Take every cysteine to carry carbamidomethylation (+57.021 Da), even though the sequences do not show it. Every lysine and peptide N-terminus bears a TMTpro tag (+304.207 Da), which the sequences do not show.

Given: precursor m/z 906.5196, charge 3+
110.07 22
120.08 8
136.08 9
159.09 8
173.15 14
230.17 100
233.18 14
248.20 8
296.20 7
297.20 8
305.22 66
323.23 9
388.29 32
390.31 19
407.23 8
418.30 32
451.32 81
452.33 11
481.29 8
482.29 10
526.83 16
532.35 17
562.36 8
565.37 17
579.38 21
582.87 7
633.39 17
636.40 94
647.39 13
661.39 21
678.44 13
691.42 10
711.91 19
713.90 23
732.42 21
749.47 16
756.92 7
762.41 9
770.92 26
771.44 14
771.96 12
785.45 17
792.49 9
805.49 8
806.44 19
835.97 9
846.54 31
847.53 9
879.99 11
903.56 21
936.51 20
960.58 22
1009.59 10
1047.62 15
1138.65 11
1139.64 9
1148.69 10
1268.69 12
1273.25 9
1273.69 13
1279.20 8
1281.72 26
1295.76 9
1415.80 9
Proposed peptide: LNEAKEEFTSGGPLGQK (firm, 99%)
Modified residues: only the fixed ones
Elemental formula: C102[13C]21H200N24[15N]6O37
Monoisotopic mass: 2716.5217 Da
Matched intensity: 49%
Cleavages seen: 15 of 16
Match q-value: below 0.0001
Source protein: Platelet-activating factor acetylhydrolase IB subunit beta (Pafah1b1, P63005)
Protein's organism: Mus musculus
Order not shown by the fragments: P13-L14
Peaks accounted for: 120.08 Imm-F; 305.22 intact tag; 390.31 a1; 418.30 b1; 451.32 y1; 532.35 b2; 562.36 y2-17; 579.38 y2; 582.87 b5(2+); 633.39 a3; 636.40 y3; 647.39 b6(2+); 661.39 b3; 711.91 b7(2+); 732.42 b4; 785.45 b8(2+); 835.97 b9(2+); 846.54 y5; 903.56 y6; 936.51 b12(2+); 960.58 y7; 1047.62 y8

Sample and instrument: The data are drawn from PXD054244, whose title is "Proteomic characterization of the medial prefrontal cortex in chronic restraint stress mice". This sample is of Mus musculus origin. Digestion enzyme: trypsin. Measurements were performed with Orbitrap Fusion Lumos as the instrument.